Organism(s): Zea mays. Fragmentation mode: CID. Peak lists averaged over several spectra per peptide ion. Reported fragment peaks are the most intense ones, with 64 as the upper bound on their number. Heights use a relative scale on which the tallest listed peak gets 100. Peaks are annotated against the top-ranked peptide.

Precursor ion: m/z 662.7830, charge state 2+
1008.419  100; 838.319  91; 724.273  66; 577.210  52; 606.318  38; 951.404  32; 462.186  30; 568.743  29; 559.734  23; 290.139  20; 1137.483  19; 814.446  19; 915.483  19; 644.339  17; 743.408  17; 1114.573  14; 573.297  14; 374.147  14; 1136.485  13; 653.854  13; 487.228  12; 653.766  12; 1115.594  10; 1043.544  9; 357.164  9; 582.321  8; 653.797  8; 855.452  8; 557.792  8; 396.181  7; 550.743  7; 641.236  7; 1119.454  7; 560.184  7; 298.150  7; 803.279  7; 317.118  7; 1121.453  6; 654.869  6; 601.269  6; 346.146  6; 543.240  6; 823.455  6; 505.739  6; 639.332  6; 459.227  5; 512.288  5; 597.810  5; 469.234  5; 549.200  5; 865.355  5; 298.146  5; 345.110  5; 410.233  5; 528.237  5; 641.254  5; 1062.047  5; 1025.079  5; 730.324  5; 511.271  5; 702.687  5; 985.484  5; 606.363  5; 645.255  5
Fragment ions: {"y2": 290.139, "y4": 462.186, "y5": 577.210, "y6": 724.273, "y7": 838.319, "y8": 951.404, "y9": 1008.419, "y10": 1136.485, "y10 2+": 568.743, "b3": 317.118, "b4": 374.147, "b5": 487.228, "b6": 601.269, "y5-NH3": 560.184, "y10-NH3": 1119.454, "y10-H2O 2+": 559.734, "b7-H2O": 730.324, "a4": 346.146, "a5": 459.227, "precursor-H2O 2+": 653.766}
Match: GMQGLNFDGDDR (very strong, 99%)
Theoretical neutral mass: 1323.5514 Da
Share of listed intensity explained: 58%
Cleavages seen: 8 of 11
Residues whose order the peaks leave open: G1-M2, G9-D10, D11-R12